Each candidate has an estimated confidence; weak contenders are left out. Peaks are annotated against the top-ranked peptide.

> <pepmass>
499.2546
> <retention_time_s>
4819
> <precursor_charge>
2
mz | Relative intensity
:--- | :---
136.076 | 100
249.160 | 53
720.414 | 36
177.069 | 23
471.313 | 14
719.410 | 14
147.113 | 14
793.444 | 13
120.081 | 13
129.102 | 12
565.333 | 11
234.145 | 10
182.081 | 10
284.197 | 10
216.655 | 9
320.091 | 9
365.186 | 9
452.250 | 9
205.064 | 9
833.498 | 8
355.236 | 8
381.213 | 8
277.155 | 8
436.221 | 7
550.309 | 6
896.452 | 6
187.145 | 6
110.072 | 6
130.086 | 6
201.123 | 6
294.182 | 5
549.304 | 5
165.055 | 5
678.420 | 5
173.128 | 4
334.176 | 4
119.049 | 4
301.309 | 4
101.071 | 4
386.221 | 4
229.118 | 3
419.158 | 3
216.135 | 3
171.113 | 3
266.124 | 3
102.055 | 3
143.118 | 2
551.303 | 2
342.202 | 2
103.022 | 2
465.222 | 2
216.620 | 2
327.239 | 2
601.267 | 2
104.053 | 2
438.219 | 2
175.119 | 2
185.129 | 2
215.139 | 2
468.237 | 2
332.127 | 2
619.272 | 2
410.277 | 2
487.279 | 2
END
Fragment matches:
m/z 120.081: F immonium
m/z 129.102: y1-H2O
m/z 130.086: y1-NH3
m/z 147.113: y1
m/z 177.069: a2
m/z 205.064: b2
m/z 277.155: y2-NH3
m/z 294.182: y2
m/z 320.091: b3
m/z 332.127: internal CDL
m/z 342.202: internal DLL
m/z 381.213: y3
m/z 452.250: y4
m/z 565.333: y5
m/z 678.420: y6
m/z 793.444: y7
m/z 896.452: y8
Possible peptides:
1. TCDLLASFK [99%]
PTMs: none
Mass error: -0.4 ppm
Intensity explained: 28%
Bonds covered: 8 of 8
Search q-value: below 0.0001
Precursor neutral mass: 996.495 Da
Likely interfering peptide: YLGLLAMSK [z=2] - y2 234.145, b3 334.176, y3 365.186, y4 436.221, y5 549.304, y7 719.410

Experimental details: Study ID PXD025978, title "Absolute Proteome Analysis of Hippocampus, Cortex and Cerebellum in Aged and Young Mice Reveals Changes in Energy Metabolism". Biological source: Mus musculus. Recorded for this sample: strain: C57BL/10J; extract: SDS lysate, MED FASP LysC and trypsin digest. Peptides were generated by digestion with trypsin. For these measurements the instrument was Q Exactive HF and fragmentation was done by HCD.